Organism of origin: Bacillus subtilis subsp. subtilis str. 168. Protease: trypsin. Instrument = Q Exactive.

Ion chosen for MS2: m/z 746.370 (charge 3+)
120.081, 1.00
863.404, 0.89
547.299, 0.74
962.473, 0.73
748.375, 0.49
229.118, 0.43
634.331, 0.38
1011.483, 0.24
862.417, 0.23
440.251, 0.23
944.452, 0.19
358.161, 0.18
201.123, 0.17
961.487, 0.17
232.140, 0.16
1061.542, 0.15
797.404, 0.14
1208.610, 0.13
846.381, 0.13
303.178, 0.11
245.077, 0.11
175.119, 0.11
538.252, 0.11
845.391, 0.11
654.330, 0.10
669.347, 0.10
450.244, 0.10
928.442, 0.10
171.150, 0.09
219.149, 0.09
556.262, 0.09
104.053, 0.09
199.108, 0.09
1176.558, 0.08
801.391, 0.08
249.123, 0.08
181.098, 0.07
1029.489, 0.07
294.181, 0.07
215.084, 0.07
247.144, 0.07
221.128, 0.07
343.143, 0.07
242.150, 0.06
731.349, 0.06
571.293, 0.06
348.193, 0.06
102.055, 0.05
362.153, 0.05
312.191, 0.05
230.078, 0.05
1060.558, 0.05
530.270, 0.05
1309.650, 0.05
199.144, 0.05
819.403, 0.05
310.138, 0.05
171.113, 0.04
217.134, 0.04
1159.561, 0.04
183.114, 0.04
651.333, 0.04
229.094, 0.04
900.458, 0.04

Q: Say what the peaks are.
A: 175.119 is y1 | 232.140 is y2 | 303.178 is y3 | 450.244 is y4 | 547.299 is y5 | 634.331 is y6 | 748.375 is y7 | 863.404 is y8 | 962.473 is y9 | 1061.542 is y10 | 1208.610 is y11 | 1309.650 is y12 | 229.118 is b2 | 358.161 is b3 | 556.262 is b5 | 669.347 is b6 | 797.404 is b7 | 928.442 is b8 | 1029.489 is b9 | 1176.558 is b10 | 530.270 is y5-NH3 | 731.349 is y7-NH3 | 845.391 is y8-H2O | 846.381 is y8-NH3 | 944.452 is y9-H2O | 538.252 is b5-H2O | 651.333 is b6-H2O | 1011.483 is b9-H2O | 201.123 is a2 | 171.113 is internal PT-CO | 171.150 is internal VV-CO | 181.098 is internal PT-H2O | 199.108 is internal PT | 199.144 is internal VV | 219.149 is internal FV-CO | 221.128 is internal TF-CO | 230.078 is internal N[+0.9840]N | 242.150 is internal LQ | 245.077 is internal DE | 247.144 is internal FV | 249.123 is internal TF | 294.181 is internal PTL-H2O | 312.191 is internal PTL | 348.193 is internal TFV | 440.251 is internal PTLQ | 571.293 is internal PTLQM | 102.055 is immonium E | 104.053 is immonium M | 120.081 is immonium F

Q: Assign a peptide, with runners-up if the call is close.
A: IDEPTLQMTFVVN[+0.9840]NSPFAGR - firm